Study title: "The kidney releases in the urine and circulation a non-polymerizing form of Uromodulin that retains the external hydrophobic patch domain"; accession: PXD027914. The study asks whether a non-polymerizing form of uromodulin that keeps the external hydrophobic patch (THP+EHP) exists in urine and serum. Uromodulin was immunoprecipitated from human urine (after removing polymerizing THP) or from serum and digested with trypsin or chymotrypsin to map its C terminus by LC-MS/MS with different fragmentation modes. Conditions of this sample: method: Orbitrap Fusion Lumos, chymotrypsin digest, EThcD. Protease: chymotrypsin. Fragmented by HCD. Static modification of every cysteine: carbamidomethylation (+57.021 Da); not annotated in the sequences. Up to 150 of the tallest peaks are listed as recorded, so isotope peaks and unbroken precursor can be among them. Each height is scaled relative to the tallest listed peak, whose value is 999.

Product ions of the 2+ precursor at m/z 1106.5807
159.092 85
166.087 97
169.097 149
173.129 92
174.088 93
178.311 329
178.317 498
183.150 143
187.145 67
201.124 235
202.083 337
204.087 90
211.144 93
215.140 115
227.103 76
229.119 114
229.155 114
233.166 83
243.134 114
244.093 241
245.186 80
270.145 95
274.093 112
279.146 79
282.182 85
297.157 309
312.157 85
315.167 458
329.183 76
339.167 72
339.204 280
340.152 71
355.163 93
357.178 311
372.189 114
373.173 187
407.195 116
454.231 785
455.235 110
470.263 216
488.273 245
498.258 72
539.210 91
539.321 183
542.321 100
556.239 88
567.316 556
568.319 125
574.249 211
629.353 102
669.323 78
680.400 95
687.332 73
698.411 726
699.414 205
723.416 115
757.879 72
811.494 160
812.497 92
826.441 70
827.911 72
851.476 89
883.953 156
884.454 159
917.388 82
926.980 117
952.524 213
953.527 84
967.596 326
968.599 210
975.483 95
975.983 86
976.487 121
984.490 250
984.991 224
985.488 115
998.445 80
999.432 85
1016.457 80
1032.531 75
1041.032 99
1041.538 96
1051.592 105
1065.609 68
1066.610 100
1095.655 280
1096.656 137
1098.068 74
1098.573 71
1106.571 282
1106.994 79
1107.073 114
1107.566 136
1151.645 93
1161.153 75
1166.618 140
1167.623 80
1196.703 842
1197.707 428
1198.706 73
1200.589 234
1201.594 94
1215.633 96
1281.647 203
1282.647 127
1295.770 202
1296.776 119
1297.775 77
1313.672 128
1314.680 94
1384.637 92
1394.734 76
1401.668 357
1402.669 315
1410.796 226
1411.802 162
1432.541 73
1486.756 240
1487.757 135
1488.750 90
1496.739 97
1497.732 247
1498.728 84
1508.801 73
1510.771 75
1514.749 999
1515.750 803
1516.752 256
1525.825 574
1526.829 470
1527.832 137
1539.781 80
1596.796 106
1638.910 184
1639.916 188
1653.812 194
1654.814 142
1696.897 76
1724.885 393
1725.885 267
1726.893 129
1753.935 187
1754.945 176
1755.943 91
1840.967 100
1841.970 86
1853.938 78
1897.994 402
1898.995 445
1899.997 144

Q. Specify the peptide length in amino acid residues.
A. 20 residues.

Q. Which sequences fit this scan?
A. NSIGSDIDN[Deamidated]VTQRLPIQDIL
Estimated confidence: near certain

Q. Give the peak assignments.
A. 173.129 int(SI-28); 174.088 a2; 183.150 int(LP-28); 201.124 int(SI); 202.083 b2; 211.144 int(LP); 229.119 int(DI); 244.093 int(QD); 245.186 y2; 297.157 b3-18; 315.167 b3; 329.183 int(VTQ); 339.204 int(PIQ); 355.163 b4-17; 357.178 int(IQD); 372.189 b4; 373.173 int(IGSD); 454.231 int(PIQD); 455.235 int(PIQD) iso1; 470.263 y4-18; 488.273 y4; 556.239 b6-18; 567.316 int(PIQDI); 568.319 int(PIQDI) iso1; 574.249 b6; 669.323 b7-18; 680.400 y6-18; 687.332 b7; 698.411 y6; 699.414 y6 iso1; 757.879 b14^2; 811.494 y7; 812.497 y7 iso1; 917.388 b9; 926.980 b17^2; 967.596 y8; 968.599 y8 iso1; 975.483 b18-18^2; 975.983 b18-18^2 iso1; 976.487 b18-18^2 iso2; 984.490 b18^2; 984.991 b18^2 iso1; 985.488 b18^2 iso2; 998.445 b10-18; 999.432 b10-17; 1016.457 b10; 1041.032 b19^2; 1041.538 b19^2 iso1; 1095.655 y9; 1096.656 y9 iso1; 1196.703 y10; 1197.707 y10 iso1; 1198.706 y10 iso2; 1295.770 y11; 1296.776 y11 iso1; 1297.775 y11 iso2; 1384.637 b13-17; 1401.668 b13; 1402.669 b13 iso1; 1410.796 y12; 1411.802 y12 iso1; 1486.756 a14; 1487.757 a14 iso1; 1488.750 a14 iso2; 1496.739 b14-18; 1497.732 b14-17; 1498.728 b14-17 iso1; 1508.801 y13-17; 1514.749 b14; 1515.750 b14 iso1; 1516.752 b14 iso2; 1525.825 y13; 1526.829 y13 iso1; 1527.832 y13 iso2; 1638.910 y14; 1639.916 y14 iso1; 1696.897 a16; 1724.885 b16; 1725.885 b16 iso1; 1726.893 b16 iso2; 1753.935 y15; 1754.945 y15 iso1; 1755.943 y15 iso2; 1840.967 y16; 1841.970 y16 iso1; 1897.994 y17; 1898.995 y17 iso1; 1899.997 y17 iso2

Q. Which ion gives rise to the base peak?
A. The identity of the m/z 1514.749 peak is b14: the first 14 residues (NSIGSDIDNVTQRL), charge 1+.

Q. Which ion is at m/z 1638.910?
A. The ion y14 accounts for m/z 1638.910: the last 14 residues (IDNVTQRLPIQDIL), charge 1+.